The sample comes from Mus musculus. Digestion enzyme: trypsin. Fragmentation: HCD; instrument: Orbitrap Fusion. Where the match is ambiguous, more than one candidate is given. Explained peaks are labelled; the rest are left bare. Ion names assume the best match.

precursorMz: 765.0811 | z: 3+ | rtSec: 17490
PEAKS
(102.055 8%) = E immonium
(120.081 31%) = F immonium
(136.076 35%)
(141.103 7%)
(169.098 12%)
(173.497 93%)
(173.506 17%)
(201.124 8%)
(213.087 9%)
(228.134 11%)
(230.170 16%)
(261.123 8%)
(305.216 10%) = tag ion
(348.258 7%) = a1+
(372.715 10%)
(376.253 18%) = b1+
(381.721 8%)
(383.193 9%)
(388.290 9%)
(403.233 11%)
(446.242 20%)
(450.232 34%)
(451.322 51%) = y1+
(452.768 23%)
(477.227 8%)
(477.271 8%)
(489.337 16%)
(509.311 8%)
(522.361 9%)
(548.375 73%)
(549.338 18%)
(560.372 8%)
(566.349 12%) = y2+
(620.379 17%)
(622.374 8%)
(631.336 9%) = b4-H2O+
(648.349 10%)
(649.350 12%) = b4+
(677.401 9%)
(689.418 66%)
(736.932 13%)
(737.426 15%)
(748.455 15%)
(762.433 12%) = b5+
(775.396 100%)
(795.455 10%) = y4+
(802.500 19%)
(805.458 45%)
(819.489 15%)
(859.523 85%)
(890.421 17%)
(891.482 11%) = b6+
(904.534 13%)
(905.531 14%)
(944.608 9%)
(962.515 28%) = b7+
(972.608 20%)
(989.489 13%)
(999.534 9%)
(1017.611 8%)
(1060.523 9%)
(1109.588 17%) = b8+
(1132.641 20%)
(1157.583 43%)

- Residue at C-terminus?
  K (lysine).

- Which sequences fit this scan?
  [+304.2071]-AAN[+0.9840]SLEAFIFETQDK[+304.2071] [high]
Probable co-eluting peptide: [+304.2071]-AIAELGIYPAVDPLDSTSR (3+, m/z 764.75): y4+ 450.23, b2+ 489.34, b3+ 560.37, b4+ 689.42, y7+ 775.40, b5+ 802.50, b6+ 859.52, y8+ 890.42, b7+ 972.61, y9+ 989.49, y11+ 1157.58